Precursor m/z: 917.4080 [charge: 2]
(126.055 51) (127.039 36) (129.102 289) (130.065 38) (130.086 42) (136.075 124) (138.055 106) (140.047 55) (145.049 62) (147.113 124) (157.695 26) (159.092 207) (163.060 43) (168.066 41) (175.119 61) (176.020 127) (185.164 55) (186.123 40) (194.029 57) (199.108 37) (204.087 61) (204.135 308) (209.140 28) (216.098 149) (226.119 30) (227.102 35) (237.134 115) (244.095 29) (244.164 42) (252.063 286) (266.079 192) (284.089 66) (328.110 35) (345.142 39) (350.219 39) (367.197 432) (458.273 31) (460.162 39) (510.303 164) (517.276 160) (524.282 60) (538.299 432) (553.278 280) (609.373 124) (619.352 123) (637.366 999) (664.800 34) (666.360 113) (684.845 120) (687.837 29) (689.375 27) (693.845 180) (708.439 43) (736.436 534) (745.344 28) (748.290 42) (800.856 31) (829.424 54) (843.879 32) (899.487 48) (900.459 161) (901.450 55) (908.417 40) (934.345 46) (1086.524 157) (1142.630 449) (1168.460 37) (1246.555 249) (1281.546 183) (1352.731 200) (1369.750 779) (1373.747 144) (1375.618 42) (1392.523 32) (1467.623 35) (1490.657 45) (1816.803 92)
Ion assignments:
- 147.113: y1 +K
- 204.135: y2 +G
- 367.197: y3 +Y
- 553.278: y4 +W
- 666.360: y5 +L
- 829.424: y6 +Y
- 900.459: y7 +A
- 1086.524: y9 +GE
- 1246.555: y10 +C(cam)
- 687.837: y11++ +K
- 745.344: y12++ +D
- 216.098: b2 +TN
- 345.142: b3 +E
- 460.162: b4 +D
- 748.290: b6 +KC(cam)
- 934.345: b8 +GE
- 1168.460: b10 +AY
- 1281.546: b11 +L
- 1467.623: b12 +W
- 129.102: y1-H2O
- 130.086: y1-NH3
- 186.123: y2-H2O
- 800.856: y13-H2O++
- 328.110: b3-NH3
- 136.075: imm. Y
- 159.092: imm. W
Leading candidate: TNEDKC(cam)GEAYLWYGK
Conf.: almost certain, 99%
Alternative assignments: none found
Modifications: carbamidomethylation on C6
Chemical formula: C81H116N20O27S
Monoisotopic mass: 1832.8039 Da
Error: -1.4 ppm
Share of listed intensity explained: 33%
Source protein: Nuclear autoantigenic sperm protein (NEMVEDRAFT_v1g245662, A7SJG6)
Species: Nematostella vectensis
Residues whose order the peaks leave open: T1-N2, G7-E8

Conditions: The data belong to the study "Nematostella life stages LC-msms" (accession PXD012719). The analysed material came from Nematostella vectensis. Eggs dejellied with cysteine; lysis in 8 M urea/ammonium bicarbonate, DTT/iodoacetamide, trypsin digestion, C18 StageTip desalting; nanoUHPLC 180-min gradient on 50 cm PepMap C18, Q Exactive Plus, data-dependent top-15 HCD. For digestion, trypsin was used. Note that fragments of known charge are reported as if singly charged.